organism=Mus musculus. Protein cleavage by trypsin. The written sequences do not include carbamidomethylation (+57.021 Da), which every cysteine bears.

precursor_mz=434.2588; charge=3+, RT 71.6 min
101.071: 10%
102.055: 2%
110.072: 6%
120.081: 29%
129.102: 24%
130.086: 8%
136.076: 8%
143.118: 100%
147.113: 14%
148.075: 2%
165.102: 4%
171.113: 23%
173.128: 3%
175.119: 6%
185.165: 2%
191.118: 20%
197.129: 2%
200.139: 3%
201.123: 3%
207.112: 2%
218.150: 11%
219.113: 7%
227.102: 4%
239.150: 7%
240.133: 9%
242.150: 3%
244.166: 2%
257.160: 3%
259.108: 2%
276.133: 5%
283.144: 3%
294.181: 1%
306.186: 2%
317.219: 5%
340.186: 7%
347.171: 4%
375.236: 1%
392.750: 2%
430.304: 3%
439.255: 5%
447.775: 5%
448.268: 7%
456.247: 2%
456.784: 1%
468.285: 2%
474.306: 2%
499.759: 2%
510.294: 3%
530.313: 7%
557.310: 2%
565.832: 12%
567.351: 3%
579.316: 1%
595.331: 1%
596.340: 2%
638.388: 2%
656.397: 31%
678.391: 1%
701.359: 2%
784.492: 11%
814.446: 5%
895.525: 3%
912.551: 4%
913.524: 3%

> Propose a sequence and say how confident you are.
* GIAFQKPEIVAK | high

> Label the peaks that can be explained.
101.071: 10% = Q immonium
102.055: 2% = E immonium
110.072: 6% = ?
120.081: 29% = F immonium
129.102: 24% = y1-H2O
130.086: 8% = y1-NH3
136.076: 8% = ?
143.118: 100% = a2
147.113: 14% = y1
148.075: 2% = ?
165.102: 4% = ?
171.113: 23% = b2
173.128: 3% = ?
175.119: 6% = ?
185.165: 2% = ?
191.118: 20% = internal AF-CO
197.129: 2% = ?
200.139: 3% = y2-H2O
201.123: 3% = y2-NH3
207.112: 2% = ?
218.150: 11% = y2
219.113: 7% = internal AF
227.102: 4% = internal PE
239.150: 7% = ?
240.133: 9% = ?
242.150: 3% = b3
244.166: 2% = ?
257.160: 3% = internal QK
259.108: 2% = ?
276.133: 5% = internal FQ
283.144: 3% = ?
294.181: 1% = ?
306.186: 2% = ?
317.219: 5% = y3
340.186: 7% = internal PEI
347.171: 4% = internal AFQ
375.236: 1% = ?
392.750: 2% = y7(2+)
430.304: 3% = y4
439.255: 5% = internal PEIV
447.775: 5% = y8-H2O(2+)
448.268: 7% = y8-NH3(2+)
456.247: 2% = ?
456.784: 1% = ?
468.285: 2% = internal KPEI
474.306: 2% = ?
499.759: 2% = ?
510.294: 3% = internal PEIVA
530.313: 7% = y9(2+)
557.310: 2% = ?
565.832: 12% = y10(2+)
567.351: 3% = ?
579.316: 1% = ?
595.331: 1% = ?
596.340: 2% = ?
638.388: 2% = y6-H2O
656.397: 31% = y6
678.391: 1% = ?
701.359: 2% = ?
784.492: 11% = y7
814.446: 5% = ?
895.525: 3% = y8-NH3
912.551: 4% = y8
913.524: 3% = ?

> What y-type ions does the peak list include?
y1, y2, y3, y4, y6, y7, y8, y9 and y10.

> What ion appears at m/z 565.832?
The ion y10(2+) accounts for m/z 565.832: the last 10 residues (AFQKPEIVAK), charge 2+.